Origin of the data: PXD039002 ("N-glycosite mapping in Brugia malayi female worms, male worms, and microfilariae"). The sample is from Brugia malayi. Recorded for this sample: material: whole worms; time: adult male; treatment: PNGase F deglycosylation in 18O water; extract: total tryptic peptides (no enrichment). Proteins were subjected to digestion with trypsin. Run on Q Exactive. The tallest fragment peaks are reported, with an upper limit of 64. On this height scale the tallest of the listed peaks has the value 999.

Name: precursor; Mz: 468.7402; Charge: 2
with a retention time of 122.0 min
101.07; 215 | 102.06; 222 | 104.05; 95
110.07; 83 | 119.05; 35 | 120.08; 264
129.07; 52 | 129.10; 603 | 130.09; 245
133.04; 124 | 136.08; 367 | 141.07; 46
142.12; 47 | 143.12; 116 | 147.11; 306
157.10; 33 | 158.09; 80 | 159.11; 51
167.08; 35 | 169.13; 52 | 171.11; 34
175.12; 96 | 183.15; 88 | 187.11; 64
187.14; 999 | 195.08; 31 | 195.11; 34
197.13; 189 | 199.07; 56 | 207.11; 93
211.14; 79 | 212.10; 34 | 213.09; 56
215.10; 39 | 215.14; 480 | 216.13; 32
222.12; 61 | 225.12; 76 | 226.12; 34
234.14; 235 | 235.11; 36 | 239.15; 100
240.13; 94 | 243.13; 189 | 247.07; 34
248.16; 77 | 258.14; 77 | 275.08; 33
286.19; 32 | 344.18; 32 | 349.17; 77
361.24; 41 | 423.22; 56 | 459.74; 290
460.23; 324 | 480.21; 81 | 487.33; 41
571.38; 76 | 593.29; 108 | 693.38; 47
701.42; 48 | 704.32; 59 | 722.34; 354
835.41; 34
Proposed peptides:
- TLELMDSK	0.99
Modified residues: none; Molecular formula: C39H69N9O15S; Calculated monoisotopic mass: 935.4634 Da; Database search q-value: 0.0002; Protein match: V-type proton ATPase subunit H (bma-vha-15, A0A0K0JKD9); Precursor neutral mass: 935.466 Da; Order not fixed by the main ion series: none
Annotation:
- 102.06: E immonium
- 104.05: M immonium
- 129.10: y1-H2O
- 130.09: y1-NH3
- 147.11: y1
- 187.14: a2
- 197.13: b2-H2O
- 215.14: b2
- 216.13: y2-H2O
- 225.12: LE-H2O internal
- 234.14: y2
- 243.13: LE internal
- 247.07: MD internal
- 344.18: b3
- 349.17: y3
- 459.74: precursor-H2O++
- 460.23: precursor-NH3++
- 480.21: y4
- 593.29: y5
- 704.32: y6-H2O
- 722.34: y6
- 835.41: y7